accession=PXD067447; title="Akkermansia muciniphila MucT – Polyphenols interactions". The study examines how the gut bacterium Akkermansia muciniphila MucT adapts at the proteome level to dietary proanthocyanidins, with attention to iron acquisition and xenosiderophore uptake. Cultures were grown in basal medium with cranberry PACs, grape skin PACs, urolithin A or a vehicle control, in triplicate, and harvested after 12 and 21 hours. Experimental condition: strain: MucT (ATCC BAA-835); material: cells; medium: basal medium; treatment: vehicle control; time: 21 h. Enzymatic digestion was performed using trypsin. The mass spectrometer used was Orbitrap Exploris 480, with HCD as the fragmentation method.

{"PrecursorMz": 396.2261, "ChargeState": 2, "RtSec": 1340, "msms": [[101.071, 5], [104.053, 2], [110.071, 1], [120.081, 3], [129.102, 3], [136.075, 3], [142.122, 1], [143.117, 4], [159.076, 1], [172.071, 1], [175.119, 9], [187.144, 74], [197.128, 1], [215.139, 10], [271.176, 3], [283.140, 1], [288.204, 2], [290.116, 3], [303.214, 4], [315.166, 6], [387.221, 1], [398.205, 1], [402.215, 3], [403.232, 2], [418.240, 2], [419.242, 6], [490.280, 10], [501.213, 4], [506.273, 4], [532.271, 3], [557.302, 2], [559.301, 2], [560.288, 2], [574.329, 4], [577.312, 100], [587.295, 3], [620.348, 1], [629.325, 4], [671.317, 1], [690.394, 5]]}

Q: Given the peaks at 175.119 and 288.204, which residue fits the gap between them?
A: A gap of 113.085 fits leucine or isoleucine (L/I), residue mass 113.084.

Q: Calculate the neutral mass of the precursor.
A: A neutral mass of 790.438 Da follows from (m/z − 1.00728) × 2.

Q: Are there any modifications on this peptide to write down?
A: None.

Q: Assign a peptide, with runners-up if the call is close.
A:
#1 TLSAMLR - almost certain

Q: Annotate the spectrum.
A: y1 175.119 | y2 288.204 | y3 419.242 | y4 490.280 | y5 577.312 | y6 690.394 | b2 215.139 | y2-NH3 271.176 | y3-NH3 402.215 | y5-H2O 559.301 | y5-NH3 560.288 | b2-H2O 197.128 | a2 187.144 | precursor-H2O^2+ 387.221 | internal SA 159.076 | internal SAM 290.116 | imm(M) 104.053